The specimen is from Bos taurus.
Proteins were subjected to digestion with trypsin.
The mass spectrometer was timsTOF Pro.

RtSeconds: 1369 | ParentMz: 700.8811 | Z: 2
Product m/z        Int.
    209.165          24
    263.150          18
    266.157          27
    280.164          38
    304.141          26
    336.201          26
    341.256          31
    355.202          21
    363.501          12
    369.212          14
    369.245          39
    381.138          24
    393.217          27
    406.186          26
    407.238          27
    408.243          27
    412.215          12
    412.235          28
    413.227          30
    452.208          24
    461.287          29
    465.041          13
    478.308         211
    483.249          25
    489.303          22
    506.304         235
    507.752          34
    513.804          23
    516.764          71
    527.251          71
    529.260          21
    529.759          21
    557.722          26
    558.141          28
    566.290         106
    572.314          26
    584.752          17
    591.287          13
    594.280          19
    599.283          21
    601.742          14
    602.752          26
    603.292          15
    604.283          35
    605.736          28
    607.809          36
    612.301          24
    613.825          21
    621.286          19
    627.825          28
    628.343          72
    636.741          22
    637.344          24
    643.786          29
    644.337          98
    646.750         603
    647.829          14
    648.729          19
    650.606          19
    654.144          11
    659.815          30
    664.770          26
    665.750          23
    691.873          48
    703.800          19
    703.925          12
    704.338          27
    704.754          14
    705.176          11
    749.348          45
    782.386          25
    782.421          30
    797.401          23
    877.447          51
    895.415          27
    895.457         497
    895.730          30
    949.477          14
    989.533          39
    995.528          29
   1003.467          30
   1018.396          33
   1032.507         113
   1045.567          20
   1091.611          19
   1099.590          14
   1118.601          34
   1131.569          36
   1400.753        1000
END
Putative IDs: {"LGVVHPSLADGAHK": 0.99}
Precursor error: -6.8 ppm; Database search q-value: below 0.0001; Protein: Complex I assembly factor ACAD9, mitochondrial (ACAD9, A0A3Q1MP25); Residues: 486-499; Protein's organism: Bos taurus
What each peak is: y3 at 355.202; y4 at 412.235; y5 at 527.251; y9 at 895.457; y10 at 1032.507; y10^2+ at 516.764; y11 at 1131.569; y11^2+ at 566.290; y13^2+ at 644.337; b4 at 369.245; b5 at 506.304; b10 at 989.533; b13^2+ at 627.825; y2-18 at 266.157; y9-18 at 877.447; y10-18^2+ at 507.752; b12-18 at 1099.590; a5 at 478.308; p-18^2+ at 691.873; p at 1400.753; int(VVH) at 336.201; int(PSLA) at 369.212; int(GVVH) at 393.217